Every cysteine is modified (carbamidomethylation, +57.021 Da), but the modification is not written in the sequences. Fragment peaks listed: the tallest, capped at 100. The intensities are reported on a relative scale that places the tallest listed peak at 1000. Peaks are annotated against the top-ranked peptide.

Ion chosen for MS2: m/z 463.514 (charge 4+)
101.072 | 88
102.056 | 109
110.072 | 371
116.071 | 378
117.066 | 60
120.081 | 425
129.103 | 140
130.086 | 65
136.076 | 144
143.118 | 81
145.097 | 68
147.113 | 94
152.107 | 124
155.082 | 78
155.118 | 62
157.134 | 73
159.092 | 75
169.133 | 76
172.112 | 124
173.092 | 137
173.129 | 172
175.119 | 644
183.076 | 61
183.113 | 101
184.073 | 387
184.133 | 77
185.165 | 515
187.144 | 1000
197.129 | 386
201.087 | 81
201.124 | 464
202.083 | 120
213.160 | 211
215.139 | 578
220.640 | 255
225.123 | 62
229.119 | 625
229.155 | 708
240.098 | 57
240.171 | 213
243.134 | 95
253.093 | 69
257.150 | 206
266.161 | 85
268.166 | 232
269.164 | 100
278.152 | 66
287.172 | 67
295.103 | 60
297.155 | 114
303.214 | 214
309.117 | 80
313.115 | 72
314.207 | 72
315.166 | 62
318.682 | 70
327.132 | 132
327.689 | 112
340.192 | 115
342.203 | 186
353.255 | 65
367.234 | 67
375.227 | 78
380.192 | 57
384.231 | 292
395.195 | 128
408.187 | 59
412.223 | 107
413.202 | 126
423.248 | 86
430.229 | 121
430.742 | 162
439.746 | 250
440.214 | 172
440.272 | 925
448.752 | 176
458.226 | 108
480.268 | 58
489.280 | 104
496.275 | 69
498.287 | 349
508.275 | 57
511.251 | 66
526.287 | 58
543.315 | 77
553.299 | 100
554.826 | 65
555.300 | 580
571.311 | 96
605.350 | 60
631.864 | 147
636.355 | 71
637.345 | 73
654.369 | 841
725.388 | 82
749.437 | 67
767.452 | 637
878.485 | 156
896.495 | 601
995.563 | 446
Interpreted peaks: 175.12 = y1 +R | 303.21 = y2 +K | 440.27 = y3 +H | 220.64 = y3²⁺ | 555.30 = y4 +D | 278.15 = y4²⁺ | 654.37 = y5 +V | 327.69 = y5²⁺ | 767.45 = y6 +I | 384.23 = y6²⁺ | 896.50 = y7 +E | 448.75 = y7²⁺ | 995.56 = y8 +V | 498.29 = y8²⁺ | 554.83 = y9²⁺ +I | 605.35 = y10²⁺ +T | 257.15 = b2 +LE[+14.0157] | 458.23 = b5 +GGS | 571.31 = b6 +L | 423.25 = y3-NH3 | 636.36 = y5-H2O | 637.35 = y5-NH3 | 318.68 = y5-H2O²⁺ | 749.44 = y6-H2O | 375.23 = y6-H2O²⁺ | 878.49 = y7-H2O | 439.75 = y7-H2O²⁺ | 489.28 = y8-H2O²⁺ | 631.86 = y11-H2O²⁺ | 440.21 = b5-H2O | 553.30 = b6-H2O | 725.39 = b8-H2O | 229.16 = a2 | 430.23 = a5 | 543.32 = a6 | 145.10 = int(AT-CO) | 155.08 = int(AT-H2O) | 173.09 = int(AT) | 173.13 = int(SL-CO) | 183.08 = int(E[+14.0157]G-H2O) | 183.11 = int(SL-H2O) | 184.07 = int(GGS-H2O) | 185.17 = int(IV-CO) | 187.14 = int(TI-CO) | 197.13 = int(TI-H2O) | 201.09 = int(E[+14.0157]G) | 201.12 = int(SL) | 202.08 = int(GGS) | 213.16 = int(IV) | 215.14 = int(TI) | 225.12 = int(EI-H2O) | 229.12 = int(VE) | 243.13 = int(EI) | 253.09 = int(DH) | 266.16 = int(HK) | 314.21 = int(TIV) | 315.17 = int(GGSL) | 342.20 = int(IVE) | 102.06 = imm E | 110.07 = imm H
Match: LE[+14.0157]GGSLATIVEIVDHKR
Chance of being right: 85%
PTMs: methylation on E2
Intensity explained: 77%
Protein match: Ribosomal protein L14 (NCU00634, Q7SI18)
Position in protein: 22-38
Residues whose order the peaks leave open: L1-E2, G3-S5

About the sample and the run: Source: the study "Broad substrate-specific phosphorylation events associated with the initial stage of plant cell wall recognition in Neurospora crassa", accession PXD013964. Sample from Neurospora crassa. Sample details: strain: FGSC 2489; genotype: wild type; medium: Vogel's salts, pre-grown on 2% sucrose; treatment: D-galacturonic acid + L-rhamnose; dose: 1 mM each; time: 2 minute. The proteins had been digested by trypsin. Spectra were acquired on Q Exactive.